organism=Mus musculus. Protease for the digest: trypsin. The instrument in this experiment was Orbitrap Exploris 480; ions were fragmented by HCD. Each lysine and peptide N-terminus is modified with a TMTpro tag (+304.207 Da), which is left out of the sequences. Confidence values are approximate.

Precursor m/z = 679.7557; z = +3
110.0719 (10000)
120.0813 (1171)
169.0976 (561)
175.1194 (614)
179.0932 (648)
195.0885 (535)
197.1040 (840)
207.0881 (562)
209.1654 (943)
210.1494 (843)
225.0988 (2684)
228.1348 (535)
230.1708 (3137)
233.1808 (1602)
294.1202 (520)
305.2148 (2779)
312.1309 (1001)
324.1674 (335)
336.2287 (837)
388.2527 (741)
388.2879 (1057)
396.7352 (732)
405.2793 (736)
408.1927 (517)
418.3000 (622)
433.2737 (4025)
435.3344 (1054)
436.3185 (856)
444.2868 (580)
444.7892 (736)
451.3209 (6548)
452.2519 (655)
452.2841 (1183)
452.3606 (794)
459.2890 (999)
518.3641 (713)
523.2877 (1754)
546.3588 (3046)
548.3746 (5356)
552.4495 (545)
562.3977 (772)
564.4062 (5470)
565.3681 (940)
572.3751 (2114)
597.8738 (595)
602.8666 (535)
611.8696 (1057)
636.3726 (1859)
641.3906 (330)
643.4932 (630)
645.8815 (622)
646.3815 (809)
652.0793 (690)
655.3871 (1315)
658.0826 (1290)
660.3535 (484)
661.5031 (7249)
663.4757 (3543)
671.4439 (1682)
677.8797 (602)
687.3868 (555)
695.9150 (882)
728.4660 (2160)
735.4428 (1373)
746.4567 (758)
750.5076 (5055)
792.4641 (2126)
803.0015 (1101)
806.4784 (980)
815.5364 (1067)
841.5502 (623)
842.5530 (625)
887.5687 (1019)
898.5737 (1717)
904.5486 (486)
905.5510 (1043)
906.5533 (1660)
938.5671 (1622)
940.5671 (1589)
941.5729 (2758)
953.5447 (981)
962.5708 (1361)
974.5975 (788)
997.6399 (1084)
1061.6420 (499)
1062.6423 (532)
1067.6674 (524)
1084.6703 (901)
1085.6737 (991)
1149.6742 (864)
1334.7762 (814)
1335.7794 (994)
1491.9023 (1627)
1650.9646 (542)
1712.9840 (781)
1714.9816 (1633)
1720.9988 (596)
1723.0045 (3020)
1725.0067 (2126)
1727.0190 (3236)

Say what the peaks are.
m/z 451.32: y1
m/z 548.37: y2
m/z 815.54: y5
m/z 1491.90: y10
m/z 746.46: y10++
m/z 803.00: y11++
m/z 433.27: b1
m/z 546.36: b2
m/z 806.48: b4
m/z 953.54: b5
m/z 611.87: b7++
m/z 695.92: b9++
m/z 602.87: b7-H2O++
m/z 405.28: a1
m/z 518.36: a2
m/z 408.19: internal PYF
m/z 120.08: immonium F
m/z 305.21: tag ion

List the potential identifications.
1) QLPYFIRPAVPK (confident)
Probable co-eluting peptide: M(ox)ALVGLGVSHSVLK [z=3] - b2 523.29, y2 564.41, b3 636.37, y3 663.48, b4 735.44, y4 750.51, b5 792.46, y5 887.57, b6 905.55, b7 962.57, y6 974.60, b8 1061.64